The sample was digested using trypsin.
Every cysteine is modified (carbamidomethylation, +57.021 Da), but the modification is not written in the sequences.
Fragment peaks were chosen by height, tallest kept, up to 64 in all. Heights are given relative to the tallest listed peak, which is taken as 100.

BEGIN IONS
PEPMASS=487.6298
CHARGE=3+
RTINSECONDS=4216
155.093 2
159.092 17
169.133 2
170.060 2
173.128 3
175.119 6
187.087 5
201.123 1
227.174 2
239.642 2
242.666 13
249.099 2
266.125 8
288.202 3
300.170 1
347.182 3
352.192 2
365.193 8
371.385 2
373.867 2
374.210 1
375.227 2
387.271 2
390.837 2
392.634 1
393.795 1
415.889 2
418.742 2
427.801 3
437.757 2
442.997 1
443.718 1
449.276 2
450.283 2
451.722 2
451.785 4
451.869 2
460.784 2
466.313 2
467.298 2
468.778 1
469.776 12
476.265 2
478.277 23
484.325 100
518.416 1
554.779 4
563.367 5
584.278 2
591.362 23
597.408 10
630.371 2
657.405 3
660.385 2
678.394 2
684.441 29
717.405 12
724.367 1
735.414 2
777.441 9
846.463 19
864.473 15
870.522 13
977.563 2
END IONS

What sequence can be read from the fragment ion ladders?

Given a precursor m/z of 487.6298 and a charge of 3+, the neutral mass equals 1459.868 Da.

y series, C-terminal residue first, counted from water plus a proton (19.018):
y1 175.119: +156.101 = R
y2 288.202: +113.083 = L/I
y3 387.271: +99.069 = V
y4 484.325: +97.054 = P
y5 597.408: +113.083 = L/I
y6 684.441: +87.033 = S
y7 870.522: +186.081 = W
Subtract the last y ion from the whole peptide (MH+): 590.35 = a stretch that the mass alone does not identify

For the b series, read from the N-terminus and start from a proton (1.007):
b2 266.125: +265.118 = a gap, perhaps H + Q
b3 365.193: +99.068 = V
b4 478.277: +113.084 = L/I
b5 591.362: +113.085 = L/I
b6 777.441: +186.079 = W
b7 864.473: +87.032 = S
b8 977.563: +113.090 = L/I

Sequence with mass gaps: [265.118 Da]VLLWSLPVLR. Any L could be I.

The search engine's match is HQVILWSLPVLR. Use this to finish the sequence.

265.118 = HQ (calculated 265.117)
The whole peptide comes to 1459.866 Da, against 1459.868 measured.

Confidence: confident, 99%
Fragment annotation: 484.325 -> y4 | 684.441 -> y6 | 478.277 -> b4 | 591.362 -> b5 | 846.463 -> b7-H2O | 159.092 -> W immonium | 864.473 -> b7 | 870.522 -> y7 | 242.666 -> y4^2+ | 597.408 -> y5 | 777.441 -> b6 | 365.193 -> b3 | 266.125 -> b2 | 175.119 -> y1 | 563.367 -> a5 | 173.128 -> internal-SL-CO | 347.182 -> b3-H2O | 288.202 -> y2 | 467.298 -> y4-NH3 | 387.271 -> y3 | 450.283 -> a4 | 977.563 -> b8 | 239.642 -> b4^2+ | 249.099 -> b2-NH3 | 466.313 -> y4-H2O | 227.174 -> internal-IL | 201.123 -> internal-SL | 300.170 -> internal-LW